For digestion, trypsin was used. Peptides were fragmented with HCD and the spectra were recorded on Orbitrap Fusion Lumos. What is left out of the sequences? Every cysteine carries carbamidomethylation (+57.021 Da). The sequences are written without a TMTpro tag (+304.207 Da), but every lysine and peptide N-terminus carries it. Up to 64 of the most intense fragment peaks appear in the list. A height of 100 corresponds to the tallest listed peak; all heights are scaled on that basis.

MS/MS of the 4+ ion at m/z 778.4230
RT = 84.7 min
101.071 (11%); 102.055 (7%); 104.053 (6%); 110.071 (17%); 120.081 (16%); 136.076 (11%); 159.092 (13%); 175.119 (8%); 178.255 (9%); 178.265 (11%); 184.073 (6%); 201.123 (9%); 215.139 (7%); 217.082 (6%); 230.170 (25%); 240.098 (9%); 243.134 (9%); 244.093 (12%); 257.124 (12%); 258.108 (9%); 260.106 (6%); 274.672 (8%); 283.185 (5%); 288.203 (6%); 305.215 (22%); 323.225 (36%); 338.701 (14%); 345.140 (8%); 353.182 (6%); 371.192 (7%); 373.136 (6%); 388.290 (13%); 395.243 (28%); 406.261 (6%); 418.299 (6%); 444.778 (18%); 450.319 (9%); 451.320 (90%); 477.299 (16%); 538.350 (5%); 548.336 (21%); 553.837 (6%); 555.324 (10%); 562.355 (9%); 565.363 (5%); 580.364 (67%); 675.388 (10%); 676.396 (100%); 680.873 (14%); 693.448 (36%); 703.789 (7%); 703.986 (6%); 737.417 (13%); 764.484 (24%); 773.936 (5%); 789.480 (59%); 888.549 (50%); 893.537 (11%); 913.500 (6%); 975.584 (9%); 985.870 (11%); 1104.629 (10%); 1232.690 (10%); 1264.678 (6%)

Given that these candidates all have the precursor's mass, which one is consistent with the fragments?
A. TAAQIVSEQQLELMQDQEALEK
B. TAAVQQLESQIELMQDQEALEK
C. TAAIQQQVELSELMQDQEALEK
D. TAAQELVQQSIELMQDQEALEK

Answer: A
b and y ions matched in the spectrum: 15 for A, 10 for B, 10 for C and 10 for D.

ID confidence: 99%
Fragment matches: 451.320 is y_1, 580.364 is y_2, 693.448 is y_3, 764.484 is y_4, 893.537 is y_5, 1264.678 is y_8, 406.261 is b_1, 477.299 is b_2, 548.336 is b_3, 676.396 is b_4, 789.480 is b_5, 888.549 is b_6, 975.584 is b_7, 1104.629 is b_8, 1232.690 is b_9, 562.355 is y_2-18, 215.139 is internal-LE-28, 217.082 is internal-SE, 240.098 is internal-EQ-18, 243.134 is internal-LE, 244.093 is internal-QD, 257.124 is internal-QQ, 258.108 is internal-EQ, 260.106 is internal-MQ, 345.140 is internal-SEQ, 353.182 is internal-QLE-18, 371.192 is internal-QLE, 373.136 is internal-DQE, 101.071 is immonium Q, 102.055 is immonium E, 104.053 is immonium M, 305.215 is tag ion